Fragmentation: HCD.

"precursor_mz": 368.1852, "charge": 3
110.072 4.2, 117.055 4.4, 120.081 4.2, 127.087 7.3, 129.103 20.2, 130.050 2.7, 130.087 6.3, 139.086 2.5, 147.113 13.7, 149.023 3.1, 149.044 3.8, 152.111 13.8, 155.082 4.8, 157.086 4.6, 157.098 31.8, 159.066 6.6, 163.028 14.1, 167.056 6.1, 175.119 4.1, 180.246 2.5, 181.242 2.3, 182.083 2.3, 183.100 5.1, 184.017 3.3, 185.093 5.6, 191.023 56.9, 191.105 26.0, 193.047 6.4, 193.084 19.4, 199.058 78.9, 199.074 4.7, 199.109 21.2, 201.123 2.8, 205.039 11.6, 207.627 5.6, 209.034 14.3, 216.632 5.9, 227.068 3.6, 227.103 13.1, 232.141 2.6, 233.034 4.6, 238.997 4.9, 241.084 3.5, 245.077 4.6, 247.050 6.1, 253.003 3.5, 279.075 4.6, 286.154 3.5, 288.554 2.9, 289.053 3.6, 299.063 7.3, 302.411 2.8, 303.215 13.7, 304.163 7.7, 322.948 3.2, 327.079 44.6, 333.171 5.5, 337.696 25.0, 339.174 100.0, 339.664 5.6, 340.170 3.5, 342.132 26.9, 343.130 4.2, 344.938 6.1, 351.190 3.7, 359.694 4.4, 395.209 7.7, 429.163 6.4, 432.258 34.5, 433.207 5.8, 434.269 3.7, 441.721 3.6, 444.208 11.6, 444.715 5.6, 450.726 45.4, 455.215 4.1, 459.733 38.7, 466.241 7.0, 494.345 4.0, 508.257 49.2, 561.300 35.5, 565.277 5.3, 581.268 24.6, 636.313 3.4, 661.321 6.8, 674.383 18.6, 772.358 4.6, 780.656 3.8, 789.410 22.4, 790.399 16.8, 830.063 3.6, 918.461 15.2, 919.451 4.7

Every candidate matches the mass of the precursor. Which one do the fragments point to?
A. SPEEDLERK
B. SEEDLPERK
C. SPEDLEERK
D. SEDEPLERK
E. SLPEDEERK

Option C.

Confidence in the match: near certain
Explained peaks: 147.113: y1; 303.215: y2; 152.111: y2 2+; 432.258: y3; 216.632: y3 2+; 561.300: y4; 674.383: y5; 337.696: y5 2+; 789.410: y6; 395.209: y6 2+; 918.461: y7; 459.733: y7 2+; 508.257: y8 2+; 339.174: y8 3+; 185.093: b2; 429.163: b4; 129.103: y1-H2O; 130.087: y1-NH3; 207.627: y3-H2O 2+; 450.726: y7-H2O 2+; 157.098: a2; 342.132: int. PED; 455.215: int. PEDL